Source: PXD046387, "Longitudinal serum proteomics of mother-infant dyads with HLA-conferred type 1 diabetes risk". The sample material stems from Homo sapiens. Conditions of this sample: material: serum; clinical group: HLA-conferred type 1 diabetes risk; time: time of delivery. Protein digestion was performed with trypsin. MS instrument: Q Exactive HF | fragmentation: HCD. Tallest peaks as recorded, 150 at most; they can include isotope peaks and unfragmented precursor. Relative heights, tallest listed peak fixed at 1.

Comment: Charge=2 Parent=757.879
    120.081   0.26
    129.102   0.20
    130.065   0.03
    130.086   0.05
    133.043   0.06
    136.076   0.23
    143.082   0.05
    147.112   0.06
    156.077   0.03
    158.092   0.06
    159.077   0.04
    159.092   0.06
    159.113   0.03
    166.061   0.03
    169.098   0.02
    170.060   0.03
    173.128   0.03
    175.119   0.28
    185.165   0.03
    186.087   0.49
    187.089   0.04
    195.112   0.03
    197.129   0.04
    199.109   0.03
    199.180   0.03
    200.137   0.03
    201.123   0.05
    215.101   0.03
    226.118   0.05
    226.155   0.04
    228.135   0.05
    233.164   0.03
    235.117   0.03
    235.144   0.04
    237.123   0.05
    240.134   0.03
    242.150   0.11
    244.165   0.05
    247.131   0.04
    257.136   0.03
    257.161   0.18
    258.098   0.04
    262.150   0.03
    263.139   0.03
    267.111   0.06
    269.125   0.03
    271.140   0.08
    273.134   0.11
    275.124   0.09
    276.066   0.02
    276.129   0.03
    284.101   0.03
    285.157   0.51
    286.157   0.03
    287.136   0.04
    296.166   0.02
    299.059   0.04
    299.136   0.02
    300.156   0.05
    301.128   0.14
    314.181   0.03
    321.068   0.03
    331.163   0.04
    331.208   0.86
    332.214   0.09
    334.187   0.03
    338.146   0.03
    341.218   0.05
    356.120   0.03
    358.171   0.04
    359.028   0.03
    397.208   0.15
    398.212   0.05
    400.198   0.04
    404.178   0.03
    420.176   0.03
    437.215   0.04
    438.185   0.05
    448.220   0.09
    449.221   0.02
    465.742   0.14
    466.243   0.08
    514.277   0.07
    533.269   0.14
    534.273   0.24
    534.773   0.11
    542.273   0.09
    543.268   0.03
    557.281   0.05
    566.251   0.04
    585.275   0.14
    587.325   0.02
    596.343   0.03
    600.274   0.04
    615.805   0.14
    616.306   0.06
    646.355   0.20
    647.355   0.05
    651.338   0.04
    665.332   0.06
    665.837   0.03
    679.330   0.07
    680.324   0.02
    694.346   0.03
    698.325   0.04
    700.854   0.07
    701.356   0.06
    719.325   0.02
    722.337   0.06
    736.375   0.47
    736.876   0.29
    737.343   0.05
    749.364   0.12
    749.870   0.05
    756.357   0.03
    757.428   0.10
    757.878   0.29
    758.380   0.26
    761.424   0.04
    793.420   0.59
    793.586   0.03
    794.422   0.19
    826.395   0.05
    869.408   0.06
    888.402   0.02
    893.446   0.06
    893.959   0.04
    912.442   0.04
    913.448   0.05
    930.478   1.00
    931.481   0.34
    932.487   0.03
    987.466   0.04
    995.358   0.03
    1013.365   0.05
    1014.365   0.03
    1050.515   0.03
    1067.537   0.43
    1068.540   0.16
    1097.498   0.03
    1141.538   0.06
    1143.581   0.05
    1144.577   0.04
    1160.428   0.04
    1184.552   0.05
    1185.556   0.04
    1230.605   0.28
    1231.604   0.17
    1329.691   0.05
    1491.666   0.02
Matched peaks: [(930.48, "y8"), (331.21, "y3"), (793.42, "y7"), (285.16, "b3"), (186.09, "b2"), (1067.54, "y9"), (931.48, "y8 iso1"), (757.88, "precursor++"), (175.12, "y1"), (1230.61, "y10"), (758.38, "precursor++ iso1"), (120.08, "imm. F"), (534.27, "y9++"), (136.08, "imm. Y"), (646.36, "y6"), (794.42, "y7 iso1"), (257.16, "a3"), (1231.60, "y10 iso1"), (1068.54, "y9 iso1"), (397.21, "y7++"), (465.74, "y8++"), (585.28, "b5"), (533.27, "y5"), (615.81, "y10++"), (301.13, "int(YH)"), (749.36, "precursor-NH3++"), (273.13, "int(YH-CO)"), (534.77, "y9++ iso1"), (448.22, "b4"), (332.21, "y3 iso1"), (275.12, "int(HH)"), (466.24, "y8++ iso1"), (700.85, "y12++"), (722.34, "b6"), (158.09, "a2"), (665.33, "y11++"), (616.31, "y10++ iso1"), (869.41, "b7"), (701.36, "y12++ iso1"), (557.28, "a5"), (201.12, "int(IS)"), (438.19, "int(YHH)"), (749.87, "precursor-NH3++ iso1"), (913.45, "y8-NH3"), (647.36, "y6 iso1"), (1184.55, "b10"), (1185.56, "b10 iso1"), (235.14, "int(VY-CO)"), (187.09, "b2 iso1"), (400.20, "int(VYH)"), (247.13, "int(HH-CO)"), (694.35, "a6"), (286.16, "b3 iso1"), (932.49, "y8 iso2"), (1050.52, "y9-NH3"), (173.13, "int(IS-CO)"), (665.84, "y11++ iso1"), (276.13, "int(HH) iso1"), (314.18, "y3-NH3"), (263.14, "int(VY)"), (449.22, "b4 iso1")]
Candidates, best first:
1. (carb)-AAVYHHFISDGVR - strong
Modifications: carbamylation on the N-terminus | Molecular formula: C68H99N21O19 | Intensity explained: 69% | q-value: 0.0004 | Observed mass: 1513.743 Da